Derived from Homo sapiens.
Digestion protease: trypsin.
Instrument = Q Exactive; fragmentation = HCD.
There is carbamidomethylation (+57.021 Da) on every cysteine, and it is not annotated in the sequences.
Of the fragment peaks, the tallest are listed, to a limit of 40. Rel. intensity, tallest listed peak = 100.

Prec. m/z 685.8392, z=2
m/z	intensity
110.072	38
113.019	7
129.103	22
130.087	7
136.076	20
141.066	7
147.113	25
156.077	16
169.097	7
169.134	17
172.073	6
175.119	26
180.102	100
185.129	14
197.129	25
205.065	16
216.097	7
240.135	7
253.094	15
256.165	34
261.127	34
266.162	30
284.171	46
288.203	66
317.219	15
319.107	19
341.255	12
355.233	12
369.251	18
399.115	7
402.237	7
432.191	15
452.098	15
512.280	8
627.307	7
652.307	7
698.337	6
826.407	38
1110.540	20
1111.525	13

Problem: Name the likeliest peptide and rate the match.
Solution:
1. IM[Oxidation]GNLGAADIDHK, probability 99%

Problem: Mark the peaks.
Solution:
ion	m/z
immonium H	110.072
y1-H2O	129.103
y1-NH3	130.087
y1	147.113
b2-CH4SO	197.129
b2	261.127
y2-H2O	266.162
y2	284.171
int(M[Oxidation]GN)	319.107
b4	432.191
y4	512.280
y5	627.307
y6	698.337
y8	826.407
y11	1110.540